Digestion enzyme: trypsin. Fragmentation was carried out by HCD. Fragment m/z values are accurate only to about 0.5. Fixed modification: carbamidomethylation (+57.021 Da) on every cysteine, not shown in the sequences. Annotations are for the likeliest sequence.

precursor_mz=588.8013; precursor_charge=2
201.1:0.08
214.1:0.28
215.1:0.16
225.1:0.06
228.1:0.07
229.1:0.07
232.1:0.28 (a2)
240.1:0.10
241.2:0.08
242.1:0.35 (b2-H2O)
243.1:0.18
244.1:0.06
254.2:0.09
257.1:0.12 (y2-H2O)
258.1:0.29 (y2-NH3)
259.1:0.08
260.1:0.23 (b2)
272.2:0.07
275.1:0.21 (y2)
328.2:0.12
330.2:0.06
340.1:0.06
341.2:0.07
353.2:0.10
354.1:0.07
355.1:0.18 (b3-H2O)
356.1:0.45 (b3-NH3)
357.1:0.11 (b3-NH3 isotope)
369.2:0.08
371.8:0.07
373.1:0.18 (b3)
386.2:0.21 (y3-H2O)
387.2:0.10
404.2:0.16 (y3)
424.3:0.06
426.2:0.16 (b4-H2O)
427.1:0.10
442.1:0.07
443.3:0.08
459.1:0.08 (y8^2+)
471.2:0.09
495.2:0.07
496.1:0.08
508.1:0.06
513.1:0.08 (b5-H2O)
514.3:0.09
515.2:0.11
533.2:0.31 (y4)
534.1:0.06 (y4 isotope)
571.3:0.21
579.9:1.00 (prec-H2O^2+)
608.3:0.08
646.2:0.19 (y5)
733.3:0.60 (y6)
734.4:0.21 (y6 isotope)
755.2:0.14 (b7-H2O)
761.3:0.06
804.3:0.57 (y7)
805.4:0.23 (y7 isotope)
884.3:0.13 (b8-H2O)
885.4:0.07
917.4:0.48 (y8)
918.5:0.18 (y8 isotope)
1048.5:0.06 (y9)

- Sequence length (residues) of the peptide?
  It has 10 residues.

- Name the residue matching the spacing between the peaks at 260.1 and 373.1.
  The residue matching the gap of 113.0 is leucine or isoleucine (L/I), residue mass 113.1.

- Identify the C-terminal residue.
  Lysine [K].

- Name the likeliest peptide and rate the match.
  {"QMLASIEEQK": "secure, 99%"}

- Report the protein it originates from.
  Glutamate synthase [NADPH] large chain (gltA, P39812), residues 1476 to 1485.

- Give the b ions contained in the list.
  b2 and b3.

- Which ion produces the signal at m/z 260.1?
  Ion b2 is the peak at m/z 260.1: the first 2 residues (QM), charge 1+.